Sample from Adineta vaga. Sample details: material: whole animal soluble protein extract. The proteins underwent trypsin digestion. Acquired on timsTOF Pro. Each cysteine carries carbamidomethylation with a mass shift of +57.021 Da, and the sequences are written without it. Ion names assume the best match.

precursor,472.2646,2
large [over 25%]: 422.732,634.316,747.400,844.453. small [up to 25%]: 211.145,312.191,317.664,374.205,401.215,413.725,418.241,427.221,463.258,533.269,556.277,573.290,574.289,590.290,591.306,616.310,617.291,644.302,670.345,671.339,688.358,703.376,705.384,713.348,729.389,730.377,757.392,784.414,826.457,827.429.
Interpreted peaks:
y5+	634.316
y6+	747.400
y7++	422.732
y7+	844.453
y3+	418.241
y4+	533.269
y7-H2O++	413.725
y6-NH3+	730.377
y6-H2O+	729.389
y6++	374.205
y5-NH3+	617.291
y5-H2O+	616.310
y5++	317.664
internal PLTD	427.221
precursor-H2O++	463.258
y7-NH3+	827.429
y3-NH3+	401.215
internal PLT	312.191
internal PLTDKD	670.345
internal PL	211.145
Match: VPLTDKDR [99%]
PTMs: none
Elemental formula: C40H70N12O14
Error: +1.3 ppm
Cleavages seen: 5 of 7
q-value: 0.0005
Neutral mass: 942.515 Da
Residues the ladder does not order: K6-R8